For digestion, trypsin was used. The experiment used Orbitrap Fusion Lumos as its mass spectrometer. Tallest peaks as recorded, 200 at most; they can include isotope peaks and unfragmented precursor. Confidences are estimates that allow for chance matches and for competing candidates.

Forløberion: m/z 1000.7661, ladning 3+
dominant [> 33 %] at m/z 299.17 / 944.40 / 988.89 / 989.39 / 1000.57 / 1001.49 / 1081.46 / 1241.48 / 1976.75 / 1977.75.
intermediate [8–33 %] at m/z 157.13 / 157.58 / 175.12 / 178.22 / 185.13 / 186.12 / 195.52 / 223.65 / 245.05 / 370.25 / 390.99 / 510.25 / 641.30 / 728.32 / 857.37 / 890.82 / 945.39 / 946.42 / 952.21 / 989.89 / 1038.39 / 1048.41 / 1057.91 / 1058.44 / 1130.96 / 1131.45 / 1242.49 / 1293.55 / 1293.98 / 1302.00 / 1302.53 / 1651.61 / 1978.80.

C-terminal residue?
R, arginine.

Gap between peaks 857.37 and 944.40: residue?
The separation is 87.03, consistent with serine (S) at residue mass 87.03.

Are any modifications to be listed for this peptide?
Yes. What should be reported: carbamidomethylation on C13 and carbamidomethylation on C16.

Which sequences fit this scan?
{"LANVENVFHPVEC[Carbamidomethyl]SYC[Carbamidomethyl]HSESMMGFR": "secure, 99%"}

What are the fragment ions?
y1 at 175.12, y4 at 510.25, y6 at 728.32, y7 at 857.37, y8 at 944.40, y9 at 1081.46, y10 at 1241.48, y13 at 1651.61, y14++ at 890.82, y16 at 1976.75, y16++ at 988.89, y18++ at 1130.96, b2 at 185.13, b3 at 299.17, y17-H2O++ at 1048.41, b22-H2O++ at 1302.53, a2 at 157.13, y16++ iso1 at 989.39, y16++ iso2 at 989.89, y18++ iso1 at 1131.45, y10 iso1 at 1242.49, y16 iso1 at 1977.75